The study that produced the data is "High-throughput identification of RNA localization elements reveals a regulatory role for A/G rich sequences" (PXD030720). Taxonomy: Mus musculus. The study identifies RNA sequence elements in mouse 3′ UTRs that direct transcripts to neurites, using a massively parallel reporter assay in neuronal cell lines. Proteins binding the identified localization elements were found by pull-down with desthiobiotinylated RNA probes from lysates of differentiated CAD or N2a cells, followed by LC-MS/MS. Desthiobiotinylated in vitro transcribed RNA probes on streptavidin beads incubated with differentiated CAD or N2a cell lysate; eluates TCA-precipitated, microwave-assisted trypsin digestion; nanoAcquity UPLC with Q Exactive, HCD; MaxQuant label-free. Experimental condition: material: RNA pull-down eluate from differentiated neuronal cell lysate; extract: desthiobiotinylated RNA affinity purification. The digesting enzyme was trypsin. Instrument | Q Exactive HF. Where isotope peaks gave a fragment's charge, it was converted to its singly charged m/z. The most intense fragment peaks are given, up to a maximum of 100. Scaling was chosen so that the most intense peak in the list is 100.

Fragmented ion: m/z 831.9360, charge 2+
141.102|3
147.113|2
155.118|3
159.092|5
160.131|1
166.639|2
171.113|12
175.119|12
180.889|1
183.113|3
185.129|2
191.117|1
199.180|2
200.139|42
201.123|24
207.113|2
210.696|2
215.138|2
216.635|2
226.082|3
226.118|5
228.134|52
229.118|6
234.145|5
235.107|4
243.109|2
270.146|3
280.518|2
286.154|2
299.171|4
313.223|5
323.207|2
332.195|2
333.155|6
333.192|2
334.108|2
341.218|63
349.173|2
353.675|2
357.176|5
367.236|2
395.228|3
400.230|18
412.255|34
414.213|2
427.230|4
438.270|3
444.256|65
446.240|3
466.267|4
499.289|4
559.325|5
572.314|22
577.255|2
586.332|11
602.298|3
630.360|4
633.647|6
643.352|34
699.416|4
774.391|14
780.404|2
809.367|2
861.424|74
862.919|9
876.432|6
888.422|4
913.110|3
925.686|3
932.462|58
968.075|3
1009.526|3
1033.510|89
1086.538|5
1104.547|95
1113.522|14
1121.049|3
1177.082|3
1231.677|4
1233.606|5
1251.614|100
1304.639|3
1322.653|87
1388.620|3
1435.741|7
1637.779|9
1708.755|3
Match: NLLAFATASMAQPATR
Confidence in the match: 99%
PTMs: none | Theoretical neutral mass: 1661.8559 Da | Error: +0.9 ppm | Backbone bonds with an ion: 12 of 15 | From protein: Ribonuclease P protein subunit p25 (Rpp25, Q91WE3) | Organism: Mus musculus | Order not fixed by the main ion series: N1-L2, P13-T15
Fragment assignments: 175.119 -> y1, 185.129 -> LA internal, 200.139 -> a2, 226.118 -> QP internal, 228.134 -> b2, 270.146 -> PAT internal, 313.223 -> a3, 323.207 -> b3-H2O, 332.195 -> LAF internal, 341.218 -> b3, 395.228 -> b4-NH3, 412.255 -> b4, 427.230 -> y4-NH3, 444.256 -> y4, 559.325 -> b5, 572.314 -> y5, 630.360 -> b6, 643.352 -> y6, 774.391 -> y7, 861.424 -> y8, 932.462 -> y9, 1033.510 -> y10, 1086.538 -> y11-H2O, 1104.547 -> y11, 1233.606 -> y12-H2O, 1251.614 -> y12, 1304.639 -> y13-H2O, 1322.653 -> y13, 1435.741 -> y14